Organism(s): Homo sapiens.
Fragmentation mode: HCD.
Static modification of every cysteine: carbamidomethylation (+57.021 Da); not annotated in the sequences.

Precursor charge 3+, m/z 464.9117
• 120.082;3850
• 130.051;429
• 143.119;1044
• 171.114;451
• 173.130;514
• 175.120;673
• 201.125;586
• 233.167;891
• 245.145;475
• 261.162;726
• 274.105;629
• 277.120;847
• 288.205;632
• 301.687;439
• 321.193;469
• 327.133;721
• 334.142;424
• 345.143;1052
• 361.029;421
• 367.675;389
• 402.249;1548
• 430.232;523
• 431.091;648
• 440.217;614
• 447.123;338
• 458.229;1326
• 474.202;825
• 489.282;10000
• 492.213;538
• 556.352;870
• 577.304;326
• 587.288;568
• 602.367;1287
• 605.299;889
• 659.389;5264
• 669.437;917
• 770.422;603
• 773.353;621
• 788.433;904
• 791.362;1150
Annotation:
ion	m/z
y1	175.120
y2	288.205
y3	402.249
y4	489.282
y4 2+	245.145
y5	602.367
y5 2+	301.687
y6	659.389
y7	788.433
b2	201.125
b5	458.229
b6	605.299
b8	791.362
y6-H2O 2+	321.193
y7-H2O	770.422
b5-H2O	440.217
b6-H2O	587.288
b8-H2O	773.353
a2	173.130
a5	430.232
a6	577.304
internal-GL-CO	143.119
internal-GL	171.114
internal-SEG	274.105
internal-FE	277.120
internal-FEG	334.142
internal-SEGA	345.143
immonium F	120.082
Top candidate: ISEGAFEGLSNLR
Assignment confidence: 99%
Runners-up: none in contention
Chemical formula: C60H97N17O21 | Explained intensity: 83% | Protein match: Leucine-rich repeat-containing protein 4C (LRRC4C, Q9HCJ2) | Residues: 188-200 | Species: Homo sapiens